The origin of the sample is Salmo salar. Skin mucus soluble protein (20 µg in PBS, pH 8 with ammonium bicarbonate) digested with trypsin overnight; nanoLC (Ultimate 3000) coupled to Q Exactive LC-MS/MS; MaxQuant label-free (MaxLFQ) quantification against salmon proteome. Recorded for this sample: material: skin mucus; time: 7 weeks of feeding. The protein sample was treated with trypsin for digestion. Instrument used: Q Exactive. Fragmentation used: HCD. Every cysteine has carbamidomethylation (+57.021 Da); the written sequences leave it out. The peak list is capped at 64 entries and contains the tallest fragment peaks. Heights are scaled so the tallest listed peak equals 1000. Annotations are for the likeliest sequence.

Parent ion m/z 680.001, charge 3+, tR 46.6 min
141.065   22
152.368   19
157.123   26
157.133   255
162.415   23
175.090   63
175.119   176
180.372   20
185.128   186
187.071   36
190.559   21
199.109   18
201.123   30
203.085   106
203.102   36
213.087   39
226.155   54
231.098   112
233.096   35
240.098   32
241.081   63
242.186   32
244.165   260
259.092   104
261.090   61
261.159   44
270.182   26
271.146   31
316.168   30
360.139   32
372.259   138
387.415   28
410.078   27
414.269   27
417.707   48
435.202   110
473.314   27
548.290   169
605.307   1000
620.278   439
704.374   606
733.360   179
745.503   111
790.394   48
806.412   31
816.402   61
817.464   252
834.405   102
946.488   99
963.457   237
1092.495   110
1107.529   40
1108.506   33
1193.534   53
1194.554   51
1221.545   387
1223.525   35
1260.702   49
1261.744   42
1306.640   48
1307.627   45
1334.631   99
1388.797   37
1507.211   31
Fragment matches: 175.119 = y(1) | 435.202 = y(3) | 548.290 = y(4) | 605.307 = y(5) | 704.374 = y(6) | 817.464 = y(7) | 946.488 = y(8) | 620.278 = b(5) | 733.360 = b(6) | 834.405 = b(7) | 417.707 = b(7)^2 | 963.457 = b(8) | 1092.495 = b(9) | 1221.545 = b(10) | 1334.631 = b(11) | 816.402 = b(7)-H2O | 806.412 = a(7) | 203.102 = internal TE-CO | 213.087 = internal TE-H2O | 231.098 = internal TE | 233.096 = internal ME-CO | 241.081 = internal EE-H2O | 259.092 = internal EE | 261.090 = internal ME | 270.182 = internal LVG | 360.139 = internal TEE
Suggested sequence: FRSNDITEEELVGLMER (prob. 0.99)
Formula: C86H140N24O31S; Theoretical neutral mass: 2036.9837 Da; Share of listed intensity explained: 68%; Cleavages seen: 11 of 16; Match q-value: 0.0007; Order not fixed by the main ion series: F1-D5, M15-E16